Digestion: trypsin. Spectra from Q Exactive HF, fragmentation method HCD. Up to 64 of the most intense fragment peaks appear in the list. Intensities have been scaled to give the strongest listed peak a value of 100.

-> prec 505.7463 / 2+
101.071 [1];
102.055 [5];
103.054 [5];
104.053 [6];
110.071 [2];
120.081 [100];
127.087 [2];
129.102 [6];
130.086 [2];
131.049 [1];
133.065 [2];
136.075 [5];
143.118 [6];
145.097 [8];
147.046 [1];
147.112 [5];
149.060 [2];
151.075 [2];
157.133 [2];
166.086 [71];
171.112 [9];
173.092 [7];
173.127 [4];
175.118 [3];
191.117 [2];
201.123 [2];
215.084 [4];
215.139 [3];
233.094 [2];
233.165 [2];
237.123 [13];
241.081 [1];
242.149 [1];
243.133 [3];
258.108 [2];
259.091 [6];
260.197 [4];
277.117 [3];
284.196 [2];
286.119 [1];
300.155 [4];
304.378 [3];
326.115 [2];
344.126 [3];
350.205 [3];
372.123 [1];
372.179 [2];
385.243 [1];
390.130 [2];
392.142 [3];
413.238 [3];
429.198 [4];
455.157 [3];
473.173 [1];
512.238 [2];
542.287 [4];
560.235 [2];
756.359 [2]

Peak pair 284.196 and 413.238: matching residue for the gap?
Between the peaks lies a gap of 129.042, matching glutamate (E), for which the residue mass is 129.043.

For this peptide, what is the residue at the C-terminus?
Phenylalanine, written F.

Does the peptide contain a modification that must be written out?
No, there is none to report.

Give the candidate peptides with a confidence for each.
{"IGLEEMTAF": "99%"}

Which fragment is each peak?
166.086 [y1] | 237.123 [y2] | 171.112 [b2] | 284.196 [b3] | 413.238 [b4] | 756.359 [b7-H2O] | 143.118 [a2] | 385.243 [a4] | 145.097 [internal TA-CO] | 173.092 [internal TA] | 215.084 [internal MT-H2O] | 215.139 [internal LE-CO] | 233.094 [internal MT] | 241.081 [internal EE-H2O] | 243.133 [internal LE] | 259.091 [internal EE] | 300.155 [internal GLE] | 372.123 [internal EEM-H2O] | 390.130 [internal EEM] | 429.198 [internal GLEE] | 102.055 [imm E] | 104.053 [imm M] | 120.081 [imm F]

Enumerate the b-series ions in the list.
b2, b3 and b4.

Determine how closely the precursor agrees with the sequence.
Against the calculated m/z of 505.7468, the error is -1.0 ppm.